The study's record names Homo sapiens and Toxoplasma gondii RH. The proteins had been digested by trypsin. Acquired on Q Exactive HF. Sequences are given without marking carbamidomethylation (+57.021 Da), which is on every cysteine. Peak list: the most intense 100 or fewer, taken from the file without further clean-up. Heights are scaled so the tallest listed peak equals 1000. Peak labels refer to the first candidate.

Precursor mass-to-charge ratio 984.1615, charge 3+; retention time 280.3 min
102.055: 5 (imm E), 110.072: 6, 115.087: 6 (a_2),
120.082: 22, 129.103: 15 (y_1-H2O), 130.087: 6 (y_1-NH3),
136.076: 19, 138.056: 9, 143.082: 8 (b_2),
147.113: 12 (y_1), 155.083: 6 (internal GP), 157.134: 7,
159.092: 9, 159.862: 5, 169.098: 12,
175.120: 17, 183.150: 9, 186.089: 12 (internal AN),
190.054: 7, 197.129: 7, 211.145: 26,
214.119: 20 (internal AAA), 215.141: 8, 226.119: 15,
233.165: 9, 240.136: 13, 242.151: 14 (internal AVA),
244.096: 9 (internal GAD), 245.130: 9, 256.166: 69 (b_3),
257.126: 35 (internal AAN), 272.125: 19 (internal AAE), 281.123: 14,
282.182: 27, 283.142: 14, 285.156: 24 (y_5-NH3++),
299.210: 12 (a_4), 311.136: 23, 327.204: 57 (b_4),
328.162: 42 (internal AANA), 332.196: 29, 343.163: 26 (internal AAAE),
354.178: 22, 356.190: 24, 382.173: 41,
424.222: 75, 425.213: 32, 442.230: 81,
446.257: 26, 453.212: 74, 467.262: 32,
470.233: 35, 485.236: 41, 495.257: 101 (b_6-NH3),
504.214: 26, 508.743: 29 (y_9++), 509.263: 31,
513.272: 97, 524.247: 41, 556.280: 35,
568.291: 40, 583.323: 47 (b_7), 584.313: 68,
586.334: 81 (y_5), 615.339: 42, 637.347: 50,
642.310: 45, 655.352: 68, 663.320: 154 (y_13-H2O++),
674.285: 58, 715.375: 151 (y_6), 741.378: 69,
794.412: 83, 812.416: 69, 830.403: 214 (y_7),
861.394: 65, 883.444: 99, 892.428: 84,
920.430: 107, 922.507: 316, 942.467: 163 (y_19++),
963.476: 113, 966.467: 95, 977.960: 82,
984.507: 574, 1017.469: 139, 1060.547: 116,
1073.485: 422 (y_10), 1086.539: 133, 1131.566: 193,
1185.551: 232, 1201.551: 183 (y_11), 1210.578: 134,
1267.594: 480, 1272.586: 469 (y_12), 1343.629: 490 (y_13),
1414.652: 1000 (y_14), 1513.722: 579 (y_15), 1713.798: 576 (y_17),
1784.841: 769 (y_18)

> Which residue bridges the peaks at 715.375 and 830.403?
The peaks are 115.028 apart, matching aspartate (D) with residue mass 115.027.

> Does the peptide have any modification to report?
No reportable modification.

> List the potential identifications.
AALAANAAAAAEAVAAEVAAAQGADDEGPERK
Confidence in the match: near certain